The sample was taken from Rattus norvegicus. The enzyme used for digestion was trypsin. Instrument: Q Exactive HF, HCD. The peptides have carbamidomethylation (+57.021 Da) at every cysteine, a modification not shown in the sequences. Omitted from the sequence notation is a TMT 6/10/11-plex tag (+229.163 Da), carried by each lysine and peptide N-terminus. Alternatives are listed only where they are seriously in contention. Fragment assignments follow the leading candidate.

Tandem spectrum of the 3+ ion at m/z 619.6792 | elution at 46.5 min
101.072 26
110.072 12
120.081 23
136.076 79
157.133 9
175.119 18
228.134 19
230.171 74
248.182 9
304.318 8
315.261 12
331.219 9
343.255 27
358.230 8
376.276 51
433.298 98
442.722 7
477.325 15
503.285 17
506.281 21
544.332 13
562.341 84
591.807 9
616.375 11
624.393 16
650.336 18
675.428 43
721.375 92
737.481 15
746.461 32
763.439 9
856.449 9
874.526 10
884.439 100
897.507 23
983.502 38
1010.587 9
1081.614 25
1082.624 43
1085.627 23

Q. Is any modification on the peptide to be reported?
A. None to report.

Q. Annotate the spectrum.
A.
- y1, 376.276
- y2, 433.298
- y3, 562.341
- y4, 675.428
- y5, 746.461
- y6, 874.526
- b1, 358.230
- b3, 650.336
- b4, 721.375
- b5, 884.439
- b6, 983.502
- y3-H2O, 544.332
- b2-H2O, 503.285
- internal VQ, 228.134
- Q immonium, 101.072
- Y immonium, 136.076
- cleaved tag, 230.171

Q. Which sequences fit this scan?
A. QYEAYVQALEGK (prob. 99%)

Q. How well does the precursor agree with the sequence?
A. m/z calculated: 619.6768. Resulting error: +3.9 ppm.

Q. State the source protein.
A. Pre-mRNA-splicing regulator WTAP (Wtap, A0A8I5XW36), residues 32 to 43.

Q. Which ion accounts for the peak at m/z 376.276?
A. The identity of the m/z 376.276 peak is y1: the last residue (K), charge 1+.

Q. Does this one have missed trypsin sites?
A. Missed cleavages: none.